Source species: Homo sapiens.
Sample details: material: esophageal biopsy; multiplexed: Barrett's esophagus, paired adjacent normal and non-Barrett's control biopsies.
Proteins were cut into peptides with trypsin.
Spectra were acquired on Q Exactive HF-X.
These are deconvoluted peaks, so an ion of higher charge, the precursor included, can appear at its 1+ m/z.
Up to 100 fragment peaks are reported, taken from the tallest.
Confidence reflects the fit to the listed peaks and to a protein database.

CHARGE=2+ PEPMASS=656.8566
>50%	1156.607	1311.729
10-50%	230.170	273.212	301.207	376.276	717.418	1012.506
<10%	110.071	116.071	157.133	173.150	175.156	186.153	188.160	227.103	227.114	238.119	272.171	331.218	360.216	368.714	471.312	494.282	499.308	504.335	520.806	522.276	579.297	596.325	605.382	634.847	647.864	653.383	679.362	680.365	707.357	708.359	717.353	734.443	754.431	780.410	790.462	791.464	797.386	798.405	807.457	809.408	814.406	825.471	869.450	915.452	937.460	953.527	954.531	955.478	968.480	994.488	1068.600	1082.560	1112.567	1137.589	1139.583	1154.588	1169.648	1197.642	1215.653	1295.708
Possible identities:
1. [TMT6plex]-APTPGTASREP [secure]
Mods: a TMT 6/10/11-plex tag on the N-terminus
Chemical formula: C53[13C]4H94N15[15N]O19
Theoretical neutral mass: 1311.6986 Da
Mass error: +0.1 ppm
Matched intensity: 31%
Backbone bonds with an ion: 9 of 10
Organism: Homo sapiens
Neutral mass: 1311.699 Da
Residues whose order the peaks leave open: S8-R9
Explained peaks: y1 (116.071), y2-H2O (227.103), intact tag (230.170), a1 (273.212), b1 (301.207), a3 (471.312), b3 (499.308), b5 (653.383), y7 (717.353), b6 (754.431), y8-NH3 (797.386), b7-H2O (807.457), y8 (814.406), b7 (825.471), y9 (915.452), y10-H2O (994.488), y10 (1012.506), b9 (1068.600), a10 (1169.648), b10 (1197.642)